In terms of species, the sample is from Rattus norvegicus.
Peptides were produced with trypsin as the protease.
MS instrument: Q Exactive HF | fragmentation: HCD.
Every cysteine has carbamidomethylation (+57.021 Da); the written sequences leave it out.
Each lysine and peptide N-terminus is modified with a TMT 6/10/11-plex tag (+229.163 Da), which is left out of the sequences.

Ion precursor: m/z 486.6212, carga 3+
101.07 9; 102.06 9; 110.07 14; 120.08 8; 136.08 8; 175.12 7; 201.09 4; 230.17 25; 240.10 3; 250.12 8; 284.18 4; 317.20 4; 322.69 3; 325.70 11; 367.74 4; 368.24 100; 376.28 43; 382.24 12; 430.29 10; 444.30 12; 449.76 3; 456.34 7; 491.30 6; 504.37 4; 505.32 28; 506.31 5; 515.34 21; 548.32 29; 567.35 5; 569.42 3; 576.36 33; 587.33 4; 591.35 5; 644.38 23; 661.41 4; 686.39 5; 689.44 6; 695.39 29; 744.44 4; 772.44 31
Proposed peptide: SIHT[Dehydrated]LFGDK
Confidence: likely
Runners-up: SLHT[Dehydrated]LFGDK, unlikely
The sequence fits with Ile and with Leu.
Peak labels for the leading candidate: imm. H at 110.07; imm. F at 120.08; cleaved tag at 230.17; b3²⁺ at 284.18; b1 at 317.20; b4²⁺ at 325.70; y1 at 376.28; b5²⁺ at 382.24; b2 at 430.29; y2 at 491.30; y3 at 548.32; b3 at 567.35; y4 at 695.39